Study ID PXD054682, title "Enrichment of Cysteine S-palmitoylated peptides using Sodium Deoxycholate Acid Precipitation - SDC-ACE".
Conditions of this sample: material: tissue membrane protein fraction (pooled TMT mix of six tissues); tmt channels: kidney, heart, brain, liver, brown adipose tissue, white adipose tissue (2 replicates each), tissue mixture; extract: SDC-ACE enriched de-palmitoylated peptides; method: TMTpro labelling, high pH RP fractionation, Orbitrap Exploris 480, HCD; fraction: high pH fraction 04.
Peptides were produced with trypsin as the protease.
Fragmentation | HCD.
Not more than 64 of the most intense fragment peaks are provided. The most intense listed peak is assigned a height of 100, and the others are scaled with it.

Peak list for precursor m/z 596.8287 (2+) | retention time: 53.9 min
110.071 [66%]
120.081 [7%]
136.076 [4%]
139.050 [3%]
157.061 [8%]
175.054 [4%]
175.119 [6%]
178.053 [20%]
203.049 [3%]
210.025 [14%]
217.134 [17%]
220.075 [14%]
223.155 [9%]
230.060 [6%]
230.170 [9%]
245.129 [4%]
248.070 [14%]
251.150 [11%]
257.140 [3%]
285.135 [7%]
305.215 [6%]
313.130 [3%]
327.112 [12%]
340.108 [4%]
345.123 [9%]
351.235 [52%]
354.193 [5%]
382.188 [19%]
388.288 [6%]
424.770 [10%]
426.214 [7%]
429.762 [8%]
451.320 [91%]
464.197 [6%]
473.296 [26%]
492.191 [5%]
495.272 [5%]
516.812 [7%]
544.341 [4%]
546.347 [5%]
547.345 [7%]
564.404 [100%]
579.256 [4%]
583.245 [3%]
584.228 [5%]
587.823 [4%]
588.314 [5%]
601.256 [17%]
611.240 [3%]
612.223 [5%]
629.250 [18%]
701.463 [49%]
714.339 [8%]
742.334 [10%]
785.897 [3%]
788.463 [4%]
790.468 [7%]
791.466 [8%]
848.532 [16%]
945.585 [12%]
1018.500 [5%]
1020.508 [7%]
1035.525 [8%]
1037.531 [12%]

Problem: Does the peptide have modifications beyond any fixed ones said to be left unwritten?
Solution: Affirmative: carbamidomethylation on C1 and a TMTpro tag on K7.

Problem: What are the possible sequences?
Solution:
* C[+57.0215]SPFHLK[+304.2071] - 0.99

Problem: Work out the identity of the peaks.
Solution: 110.07 = immonium H, 120.08 = immonium F, 217.13 = internal-PF-CO, 220.08 = a2, 223.16 = internal-HL-CO, 230.06 = b2-H2O, 245.13 = internal-PF, 248.07 = b2, 251.15 = internal-HL, 257.14 = internal-FH-CO, 285.14 = internal-FH, 305.22 = whole tag, 327.11 = b3-H2O, 345.12 = b3, 382.19 = internal-PFH, 424.77 = y4++, 451.32 = y1, 464.20 = a4, 473.30 = y5++, 492.19 = b4, 495.27 = internal-PFHL, 516.81 = y6++, 564.40 = y2, 587.82 = precursor-H2O++, 588.31 = precursor-NH3++, 601.26 = a5, 611.24 = b5-H2O, 629.25 = b5, 701.46 = y3, 714.34 = a6, 742.33 = b6, 848.53 = y4, 945.59 = y5

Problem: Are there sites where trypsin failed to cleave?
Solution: None were missed.